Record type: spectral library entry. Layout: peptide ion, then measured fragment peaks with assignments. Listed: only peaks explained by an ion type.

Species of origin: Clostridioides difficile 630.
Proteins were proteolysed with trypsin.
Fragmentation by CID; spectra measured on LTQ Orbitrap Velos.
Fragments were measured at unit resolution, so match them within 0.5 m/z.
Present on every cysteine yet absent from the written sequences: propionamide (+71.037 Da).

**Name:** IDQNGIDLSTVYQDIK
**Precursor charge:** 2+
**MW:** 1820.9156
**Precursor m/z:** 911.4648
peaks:
375.21(5) = y3
503.23(9) = y4
511.18(7) = b5-NH3
528.22(7) = b5
623.33(5) = b6-H2O
624.31(13) = b6-NH3
641.28(9) = b6
666.34(70) = y5
667.36(14) = y5 iso1
738.45(5) = b7-H2O
739.36(7) = b7-NH3
756.26(13) = b7
765.42(15) = y6
788.65(11) = y14-H2O^2
797.57(21) = y14^2
851.48(10) = b8-H2O
852.41(15) = b8-NH3
866.50(32) = y7
867.50(9) = y7 iso1
869.32(15) = b8
870.46(8) = b8 iso1
939.56(4) = b9-NH3
953.48(76) = y8
954.48(22) = y8 iso1
1039.39(4) = b10-H2O
1040.57(5) = b10-NH3
1066.62(31) = y9
1067.62(11) = y9 iso1
1138.57(17) = b11-H2O
1156.63(16) = b11
1157.59(5) = b11 iso1
1181.63(100) = y10
1182.62(38) = y10 iso1
1294.68(11) = y11
1295.72(4) = y11 iso1
1301.63(4) = b12-H2O
1302.66(4) = b12-NH3
1319.80(5) = b12
1351.74(19) = y12
1352.74(10) = y12 iso1
1465.76(13) = y13
1466.80(6) = y13 iso1
1562.73(10) = b14
1563.71(7) = b14 iso1
1675.92(6) = b15
1676.87(6) = b15 iso1
P(correct): 99%

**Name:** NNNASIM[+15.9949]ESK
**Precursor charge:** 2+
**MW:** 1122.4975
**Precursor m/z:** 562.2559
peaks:
212.01(7) = b2-NH3
229.07(15) = b2
234.10(5) = y2
326.18(8) = b3-NH3
343.17(7) = b3
363.19(8) = y3
397.16(7) = b4-NH3
414.22(21) = b4
415.23(4) = b4 iso1
501.33(6) = b5
510.30(21) = y4
511.28(4) = y4 iso1
553.57(100) = parent-H2O^2
554.24(16) = parent-NH3^2
596.35(4) = b6-H2O
623.34(12) = y5
710.38(57) = y6
711.37(13) = y6 iso1
781.43(35) = y7
782.48(8) = y7 iso1
873.43(4) = b8-NH3
878.49(4) = y8-NH3
890.48(4) = b8
895.45(31) = y8
896.50(8) = y8 iso1
P(correct): 99%

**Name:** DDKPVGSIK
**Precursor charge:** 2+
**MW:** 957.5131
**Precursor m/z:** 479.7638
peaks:
147.13(3) = y1
331.23(4) = a3
341.17(5) = b3-H2O
364.83(36) = y7^2
404.29(6) = y4
422.34(79) = y8^2
439.15(4) = b4-NH3
456.35(8) = b4
470.93(100) = parent-H2O^2
503.27(5) = y5
582.41(6) = y6-H2O
600.38(81) = y6
601.39(13) = y6 iso1
728.48(5) = y7
794.46(3) = b8-H2O
812.39(9) = b8
813.36(3) = b8 iso1
843.45(3) = y8
P(correct): 99%